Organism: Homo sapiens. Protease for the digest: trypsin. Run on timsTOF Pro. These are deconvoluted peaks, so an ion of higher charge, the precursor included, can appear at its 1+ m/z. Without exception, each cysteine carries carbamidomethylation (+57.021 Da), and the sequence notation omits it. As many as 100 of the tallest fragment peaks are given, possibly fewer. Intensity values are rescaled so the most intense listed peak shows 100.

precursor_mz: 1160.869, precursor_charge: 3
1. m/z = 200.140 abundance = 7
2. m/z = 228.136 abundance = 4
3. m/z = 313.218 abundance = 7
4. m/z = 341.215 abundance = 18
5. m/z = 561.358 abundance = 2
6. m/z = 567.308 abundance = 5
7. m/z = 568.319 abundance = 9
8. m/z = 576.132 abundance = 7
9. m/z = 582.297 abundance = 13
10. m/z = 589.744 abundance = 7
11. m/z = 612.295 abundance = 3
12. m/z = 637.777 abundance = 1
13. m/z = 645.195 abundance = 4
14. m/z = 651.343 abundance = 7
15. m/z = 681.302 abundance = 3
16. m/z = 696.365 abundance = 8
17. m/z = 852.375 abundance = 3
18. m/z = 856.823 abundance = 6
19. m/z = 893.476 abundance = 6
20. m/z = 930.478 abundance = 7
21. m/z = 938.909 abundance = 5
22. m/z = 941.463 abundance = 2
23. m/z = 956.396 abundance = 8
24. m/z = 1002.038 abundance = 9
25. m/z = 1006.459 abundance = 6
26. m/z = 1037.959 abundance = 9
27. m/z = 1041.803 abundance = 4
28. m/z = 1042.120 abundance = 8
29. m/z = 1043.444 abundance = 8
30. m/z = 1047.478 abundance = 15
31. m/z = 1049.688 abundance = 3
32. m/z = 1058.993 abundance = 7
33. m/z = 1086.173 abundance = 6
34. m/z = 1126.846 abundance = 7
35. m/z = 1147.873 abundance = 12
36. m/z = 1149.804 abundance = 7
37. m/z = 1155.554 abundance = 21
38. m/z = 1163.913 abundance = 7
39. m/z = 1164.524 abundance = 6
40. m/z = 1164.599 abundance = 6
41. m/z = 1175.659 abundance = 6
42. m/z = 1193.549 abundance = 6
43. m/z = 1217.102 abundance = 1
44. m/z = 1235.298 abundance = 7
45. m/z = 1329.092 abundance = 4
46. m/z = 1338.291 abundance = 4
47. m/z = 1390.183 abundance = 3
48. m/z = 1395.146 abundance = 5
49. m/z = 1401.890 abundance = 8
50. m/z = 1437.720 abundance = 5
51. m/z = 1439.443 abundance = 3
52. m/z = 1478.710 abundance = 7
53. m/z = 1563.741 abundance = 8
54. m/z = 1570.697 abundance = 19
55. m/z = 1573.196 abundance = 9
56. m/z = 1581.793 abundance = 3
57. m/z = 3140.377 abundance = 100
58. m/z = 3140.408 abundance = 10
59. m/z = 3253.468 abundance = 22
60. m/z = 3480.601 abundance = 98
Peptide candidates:
1) NILPEEICNAEEDDDSNLEHLHLENNYIK - tentative
Observed mass: 3479.585 Da
Ion assignments:
mz,ion
200.140,a2
228.136,b2
313.218,a3
341.215,b3
567.308,b5
651.343,y5
696.365,b6
893.476,y7
1570.697,y26^2
3140.377,y26
3253.468,y27
3480.601,prec